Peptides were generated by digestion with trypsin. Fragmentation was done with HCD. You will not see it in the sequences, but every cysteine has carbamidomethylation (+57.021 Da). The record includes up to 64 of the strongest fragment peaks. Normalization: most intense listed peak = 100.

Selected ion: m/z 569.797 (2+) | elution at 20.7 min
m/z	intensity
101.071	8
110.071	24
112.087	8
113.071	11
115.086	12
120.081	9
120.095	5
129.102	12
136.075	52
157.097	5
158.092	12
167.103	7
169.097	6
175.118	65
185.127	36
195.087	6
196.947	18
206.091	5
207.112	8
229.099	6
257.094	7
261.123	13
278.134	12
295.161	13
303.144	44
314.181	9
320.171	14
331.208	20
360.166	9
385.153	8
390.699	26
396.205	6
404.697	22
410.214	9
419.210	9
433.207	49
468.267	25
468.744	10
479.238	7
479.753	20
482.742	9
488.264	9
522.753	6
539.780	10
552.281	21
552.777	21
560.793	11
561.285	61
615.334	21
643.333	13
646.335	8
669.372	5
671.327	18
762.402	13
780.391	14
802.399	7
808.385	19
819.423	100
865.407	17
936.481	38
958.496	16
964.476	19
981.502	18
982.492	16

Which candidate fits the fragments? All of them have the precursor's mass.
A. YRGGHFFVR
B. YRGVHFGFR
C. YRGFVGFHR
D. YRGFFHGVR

The answer is YRGFFHGVR, option D. Matched fragment ions of the b and y series: 10 for A, 8 for B, 9 for C and 16 for D.

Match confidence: 99%
Peak annotations: 175.118 = y1; 331.208 = y3; 468.267 = y4; 615.334 = y5; 762.402 = y6; 819.423 = y7; 410.214 = y7^2+; 488.264 = y8^2+; 320.171 = b2; 671.327 = b5; 808.385 = b6; 404.697 = b6^2+; 865.407 = b7; 433.207 = b7^2+; 964.476 = b8; 482.742 = b8^2+; 158.092 = y1-NH3; 314.181 = y3-NH3; 802.399 = y7-NH3; 958.496 = y8-NH3; 479.753 = y8-NH3^2+; 303.144 = b2-NH3; 360.166 = b3-NH3; 643.333 = a5; 780.391 = a6; 936.481 = a8; 560.793 = parent-H2O^2+; 561.285 = parent-NH3^2+; 129.102 = int(GV-CO); 157.097 = int(GV); 195.087 = int(HG); 110.071 = Imm-H; 112.087 = Imm-R-NH3; 120.081 = Imm-F; 136.075 = Imm-Y